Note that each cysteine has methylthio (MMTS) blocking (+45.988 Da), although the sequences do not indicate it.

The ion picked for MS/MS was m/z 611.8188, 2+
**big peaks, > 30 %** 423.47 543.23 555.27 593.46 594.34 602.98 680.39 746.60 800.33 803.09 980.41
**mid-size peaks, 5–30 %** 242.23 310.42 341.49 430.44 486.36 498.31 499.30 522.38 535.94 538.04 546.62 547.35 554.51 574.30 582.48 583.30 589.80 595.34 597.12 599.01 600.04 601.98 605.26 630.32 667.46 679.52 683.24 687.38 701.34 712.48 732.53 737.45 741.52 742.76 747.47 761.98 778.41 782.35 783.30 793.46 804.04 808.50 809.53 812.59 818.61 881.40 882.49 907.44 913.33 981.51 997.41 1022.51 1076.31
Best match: [Acetyl]-ASDNLSAVLYK 0.99
Modifications: acetylation on the N-terminus | Monoisotopic mass: 1221.6241 Da | Explained intensity: 50% | From protein: Sorbitol dehydrogenase (BEMITA_LOCUS7725, A0A9P0AB85) | Location: 2-12 | Protein's organism: Bemisia tabaci
Labelled peaks: y2 310.42, y3 423.47, y4 522.38, b5 543.23, y10^2 555.27, y5 593.46, parent-18^2 602.98, b6 630.32, y6 680.39, b7-18 683.24, b7 701.34, b8-18 782.35, y7 793.46, b8 800.33, y8 907.44, b9 913.33, y9 1022.51

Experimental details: organism=Bemisia tabaci. Conditions of this sample: material: whole adult insects; medium: cotton seedlings. Digestion enzyme: trypsin. The peptides were measured on LTQ Orbitrap Velos. The fragment scans are low resolution (about ±0.5 m/z).